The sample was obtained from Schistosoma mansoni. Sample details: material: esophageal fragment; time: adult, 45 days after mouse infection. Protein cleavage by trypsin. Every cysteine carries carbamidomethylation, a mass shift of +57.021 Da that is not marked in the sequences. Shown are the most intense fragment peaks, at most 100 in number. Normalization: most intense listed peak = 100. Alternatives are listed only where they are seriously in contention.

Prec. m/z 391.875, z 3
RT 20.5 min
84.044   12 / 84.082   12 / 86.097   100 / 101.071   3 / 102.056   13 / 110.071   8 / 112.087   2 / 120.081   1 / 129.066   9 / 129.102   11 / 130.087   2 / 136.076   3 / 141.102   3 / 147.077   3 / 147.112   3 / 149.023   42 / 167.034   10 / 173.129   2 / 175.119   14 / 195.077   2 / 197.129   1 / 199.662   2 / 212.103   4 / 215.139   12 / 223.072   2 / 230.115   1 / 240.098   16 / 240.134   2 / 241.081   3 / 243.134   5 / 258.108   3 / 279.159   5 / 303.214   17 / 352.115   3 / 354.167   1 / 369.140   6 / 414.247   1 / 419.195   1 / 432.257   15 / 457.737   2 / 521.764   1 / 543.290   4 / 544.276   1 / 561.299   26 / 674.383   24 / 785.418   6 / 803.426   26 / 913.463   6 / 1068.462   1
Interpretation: IEQELEEKR
Confidence: 99%
Modified residues: none | Molecular formula: C49H84N14O19 | Bond coverage: 7 of 8 | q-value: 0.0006 | Species: Schistosoma mansoni | Residues the ladder does not order: I1-E2
Annotation: 175.119 [y1] | 303.214 [y2] | 432.257 [y3] | 561.299 [y4] | 674.383 [y5] | 803.426 [y6] | 243.134 [b2] | 414.247 [y3-H2O] | 543.290 [y4-H2O] | 544.276 [y4-NH3] | 785.418 [y6-H2O] | 457.737 [y7-NH3²⁺] | 521.764 [y8-H2O²⁺] | 354.167 [b3-NH3] | 215.139 [a2] | 230.115 [internal EQ-CO] | 240.098 [internal EQ-H2O] | 258.108 [internal EQ] | 84.044 [imm(E-H2O)] | 84.082 [imm(K-NH3)] | 86.097 [imm(L/I)] | 101.071 [imm(Q)] | 102.056 [imm(E)] | 112.087 [imm(R-NH3)]